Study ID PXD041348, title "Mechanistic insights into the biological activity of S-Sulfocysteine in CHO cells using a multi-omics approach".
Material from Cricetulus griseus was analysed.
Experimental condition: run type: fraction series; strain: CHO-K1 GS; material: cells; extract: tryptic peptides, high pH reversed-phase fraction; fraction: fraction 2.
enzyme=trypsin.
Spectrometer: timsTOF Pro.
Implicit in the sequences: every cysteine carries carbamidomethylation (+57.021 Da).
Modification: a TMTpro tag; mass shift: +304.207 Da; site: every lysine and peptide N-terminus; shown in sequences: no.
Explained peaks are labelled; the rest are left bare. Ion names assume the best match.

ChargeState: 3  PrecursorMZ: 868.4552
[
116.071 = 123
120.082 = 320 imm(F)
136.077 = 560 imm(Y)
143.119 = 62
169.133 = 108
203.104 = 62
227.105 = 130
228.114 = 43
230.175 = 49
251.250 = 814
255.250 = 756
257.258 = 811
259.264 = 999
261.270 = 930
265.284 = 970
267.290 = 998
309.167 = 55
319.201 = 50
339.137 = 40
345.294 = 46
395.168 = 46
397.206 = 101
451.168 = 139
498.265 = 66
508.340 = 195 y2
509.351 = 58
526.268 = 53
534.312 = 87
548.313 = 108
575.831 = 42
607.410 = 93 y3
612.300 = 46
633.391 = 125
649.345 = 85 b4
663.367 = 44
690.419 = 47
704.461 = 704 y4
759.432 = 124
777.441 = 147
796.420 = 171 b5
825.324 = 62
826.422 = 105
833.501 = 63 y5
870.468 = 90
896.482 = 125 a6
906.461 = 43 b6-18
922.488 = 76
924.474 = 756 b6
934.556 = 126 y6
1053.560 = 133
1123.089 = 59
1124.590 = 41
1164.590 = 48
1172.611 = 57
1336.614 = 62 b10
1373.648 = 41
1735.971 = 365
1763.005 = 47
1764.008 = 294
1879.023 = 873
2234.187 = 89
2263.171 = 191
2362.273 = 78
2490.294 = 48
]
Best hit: GADTFQPEEGLGYTEPVGK
Estimated confidence: confident
Molecular formula: C104[13C]14H181N23[15N]4O38; Theoretical neutral mass: 2602.3412 Da; Explained intensity: 23%; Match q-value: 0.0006; Precursor neutral mass: 2602.344 Da; Residues whose order the peaks leave open: G1-T4, P7-G10, L11-Y13, G18-K19